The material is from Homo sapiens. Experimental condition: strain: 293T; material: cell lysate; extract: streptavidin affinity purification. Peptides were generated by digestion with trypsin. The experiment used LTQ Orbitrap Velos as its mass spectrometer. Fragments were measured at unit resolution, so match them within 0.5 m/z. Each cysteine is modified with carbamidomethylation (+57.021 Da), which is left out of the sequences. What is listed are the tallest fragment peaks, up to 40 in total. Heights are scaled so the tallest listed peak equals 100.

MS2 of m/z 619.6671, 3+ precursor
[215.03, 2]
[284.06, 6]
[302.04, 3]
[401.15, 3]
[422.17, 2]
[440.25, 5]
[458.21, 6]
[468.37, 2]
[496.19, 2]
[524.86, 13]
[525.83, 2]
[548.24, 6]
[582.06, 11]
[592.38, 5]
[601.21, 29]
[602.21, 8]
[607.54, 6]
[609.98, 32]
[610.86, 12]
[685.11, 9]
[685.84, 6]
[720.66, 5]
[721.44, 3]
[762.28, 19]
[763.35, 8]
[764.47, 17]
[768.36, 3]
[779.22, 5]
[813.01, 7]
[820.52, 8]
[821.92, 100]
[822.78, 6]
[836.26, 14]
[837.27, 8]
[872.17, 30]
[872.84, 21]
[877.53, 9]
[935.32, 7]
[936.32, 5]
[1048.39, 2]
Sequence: ITDSAGHILYSK[Label:2H(4)]EDATK[Label:2H(4)]
Confidence: 0.80
Close rivals: another sequence or form, 0.20
Measured neutral mass: 1855.979 Da
Peak identities: 284.06 y5²⁺, 764.47 y14²⁺, 821.92 y15²⁺, 872.84 y16²⁺, 582.06 y16³⁺, 215.03 b2, 813.01 y15-H2O²⁺, 302.04 a3